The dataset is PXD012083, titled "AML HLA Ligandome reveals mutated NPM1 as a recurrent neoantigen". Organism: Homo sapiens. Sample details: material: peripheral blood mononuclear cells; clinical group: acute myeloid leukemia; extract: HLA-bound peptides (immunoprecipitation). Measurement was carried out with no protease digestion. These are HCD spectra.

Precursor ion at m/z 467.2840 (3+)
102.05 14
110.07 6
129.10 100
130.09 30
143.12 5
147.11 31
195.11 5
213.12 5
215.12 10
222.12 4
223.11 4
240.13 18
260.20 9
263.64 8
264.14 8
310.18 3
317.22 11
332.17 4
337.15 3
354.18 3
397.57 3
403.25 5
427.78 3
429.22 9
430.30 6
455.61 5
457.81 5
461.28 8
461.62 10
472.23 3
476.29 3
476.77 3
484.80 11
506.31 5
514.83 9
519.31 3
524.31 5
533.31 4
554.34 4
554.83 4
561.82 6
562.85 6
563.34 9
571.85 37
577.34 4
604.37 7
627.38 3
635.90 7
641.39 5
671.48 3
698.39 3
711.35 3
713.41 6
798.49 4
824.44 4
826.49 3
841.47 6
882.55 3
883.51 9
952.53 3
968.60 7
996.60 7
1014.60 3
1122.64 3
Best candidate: EKNNSRIKLGLK
Confidence: 50%
Lower-ranked matches: EKNNSRIKLGIK (50%)
Mass alone cannot separate the I and L versions.
Neutral mass: 1398.830 Da
Marked peaks under the best match:
a_1 102.05
y_1-H2O 129.10
y_1-NH3 130.09
y_1 147.11
b_2-H2O 240.13
y_2 260.20
y_3 317.22
b_3-H2O 354.18
y_4 430.30
y_8++ 457.81
parent-H2O+++ 461.28
parent-H2O+++ isotope 461.62
internal NNSR 472.23
b_8-H2O++ 476.77
y_9++ 514.83
b_9-H2O++ 533.31
b_10-H2O++ 561.82
y_10-H2O++ 562.85
y_10-NH3++ 563.34
y_10++ 571.85
y_11++ 635.90
y_6 671.48
b_6-H2O 711.35
b_7-H2O 824.44
b_8-H2O 952.53
b_10-H2O 1122.64